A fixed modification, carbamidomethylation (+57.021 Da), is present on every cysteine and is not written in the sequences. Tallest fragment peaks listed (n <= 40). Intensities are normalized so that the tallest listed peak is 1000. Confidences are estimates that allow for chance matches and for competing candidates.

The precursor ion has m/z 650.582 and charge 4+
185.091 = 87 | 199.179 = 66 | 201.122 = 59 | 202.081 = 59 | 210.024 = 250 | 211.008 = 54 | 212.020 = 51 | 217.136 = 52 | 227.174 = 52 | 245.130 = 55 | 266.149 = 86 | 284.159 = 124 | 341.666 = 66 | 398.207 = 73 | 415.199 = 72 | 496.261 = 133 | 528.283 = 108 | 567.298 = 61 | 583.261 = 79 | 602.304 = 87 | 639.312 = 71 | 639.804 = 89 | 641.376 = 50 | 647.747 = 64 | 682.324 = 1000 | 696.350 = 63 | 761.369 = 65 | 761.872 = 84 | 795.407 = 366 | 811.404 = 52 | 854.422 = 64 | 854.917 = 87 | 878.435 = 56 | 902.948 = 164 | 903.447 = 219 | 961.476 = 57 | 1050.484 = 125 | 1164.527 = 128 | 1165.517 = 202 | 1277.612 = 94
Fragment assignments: 878.44: y7; 1050.48: y9; 1164.53: y10; 1277.61: y11; 639.31: y11++; 761.37: y13++; 854.42: y15++; 902.95: y16++; 602.30: y16+++; 496.26: b5; 567.30: b6; 682.32: b7; 341.67: b7++; 795.41: b8; 398.21: b8++; 961.48: b10-H2O; 185.09: internal PS; 199.18: internal LL-CO; 217.14: internal ML-CO; 227.17: internal LL; 245.13: internal ML; 266.15: internal PSV-H2O; 284.16: internal PSV; 415.20: internal PSVM; 528.28: internal PSVML; 761.87: y13++ iso1; 854.92: y15++ iso1; 903.45: y16++ iso1
Possible identities:
1. GRPNAADLPSVMLLNGDCSENLKK (probable)
Modified residues: only the fixed ones; Chemical formula: C108H183N33O37S2; Intensity explained: 78%; Bonds covered: 10 of 23; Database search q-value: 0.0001; Protein: Clustered mitochondria protein homolog (Cluh, A0A0R4J140); Protein positions: 28-51; Organism: Mus musculus; Neutral mass: 2598.299 Da; Order not fixed by the main ion series: G1-A5, S10-V11, M12-L13, G16-D17, C18-K24

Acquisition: Species listed for the study: Homo sapiens and Mus musculus. Protease: trypsin. Measured on Q Exactive.